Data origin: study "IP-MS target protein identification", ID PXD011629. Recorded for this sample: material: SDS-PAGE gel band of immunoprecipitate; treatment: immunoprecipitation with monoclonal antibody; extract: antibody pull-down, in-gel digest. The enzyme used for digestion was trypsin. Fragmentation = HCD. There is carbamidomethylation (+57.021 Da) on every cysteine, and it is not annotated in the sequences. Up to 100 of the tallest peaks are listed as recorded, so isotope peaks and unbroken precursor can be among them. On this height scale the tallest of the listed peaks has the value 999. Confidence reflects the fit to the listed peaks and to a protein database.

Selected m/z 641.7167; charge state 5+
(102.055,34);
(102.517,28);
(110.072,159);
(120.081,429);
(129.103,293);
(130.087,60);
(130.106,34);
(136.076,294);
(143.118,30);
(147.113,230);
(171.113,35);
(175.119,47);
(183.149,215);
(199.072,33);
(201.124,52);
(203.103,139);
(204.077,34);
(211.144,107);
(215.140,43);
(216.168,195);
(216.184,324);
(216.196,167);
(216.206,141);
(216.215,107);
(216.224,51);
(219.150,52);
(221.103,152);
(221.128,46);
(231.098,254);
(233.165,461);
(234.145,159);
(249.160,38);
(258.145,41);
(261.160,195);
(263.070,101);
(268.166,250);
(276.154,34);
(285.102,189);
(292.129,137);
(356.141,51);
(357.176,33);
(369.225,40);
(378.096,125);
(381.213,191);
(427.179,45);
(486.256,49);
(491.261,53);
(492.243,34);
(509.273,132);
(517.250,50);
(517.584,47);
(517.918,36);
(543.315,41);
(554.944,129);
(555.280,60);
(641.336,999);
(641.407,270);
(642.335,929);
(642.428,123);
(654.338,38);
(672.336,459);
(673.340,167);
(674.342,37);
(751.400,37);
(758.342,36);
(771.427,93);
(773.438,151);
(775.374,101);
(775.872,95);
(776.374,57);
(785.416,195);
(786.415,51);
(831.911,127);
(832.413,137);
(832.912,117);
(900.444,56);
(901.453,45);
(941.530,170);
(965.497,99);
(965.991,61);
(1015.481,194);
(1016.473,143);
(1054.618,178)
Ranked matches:
1. M[Oxidation]HAAYIRPGGVHQDLPLGLM[Oxidation]DDIYQFSK	99%
PTMs: oxidation on M1 and oxidation on M20
Formula: C143H218N38O42S2
Theoretical neutral mass: 3203.5532 Da
Precursor mass error: -1.9 ppm
Matched intensity: 50%
Bonds covered: 14 of 27
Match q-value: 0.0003
Organism: Homo sapiens
Neutral mass: 3203.547 Da
Interpreted peaks:
110.072,imm. H
120.081,imm. F
129.103,y1-18
130.087,y1-17
130.106,y1-18 iso1
136.076,imm. Y
143.118,internal-LG-28
147.113,y1
171.113,internal-LG
183.149,internal-LP-28
211.144,internal-LP
221.103,b2-64
234.145,y2
263.070,internal-M[Oxidation]D
268.166,internal-PLG
285.102,b2
292.129,internal-YQ
356.141,b3
357.176,internal-QDL
378.096,internal-M[Oxidation]DD
381.213,y3
427.179,b4
491.261,y4-18
492.243,y4-17
509.273,y4
517.250,b14^3
517.584,b14^3 iso1
517.918,b14^3 iso2
554.944,b15^3
555.280,b15^3 iso1
672.336,y5
673.340,y5 iso1
674.342,y5 iso2
775.374,b14^2
775.872,b14^2 iso1
776.374,b14^2 iso2
785.416,y6
786.415,y6 iso1
831.911,b15^2
832.413,b15^2 iso1
832.912,b15^2 iso2
900.444,y7
901.453,y7 iso1
965.497,b18^2
965.991,b18^2 iso1
1015.481,y8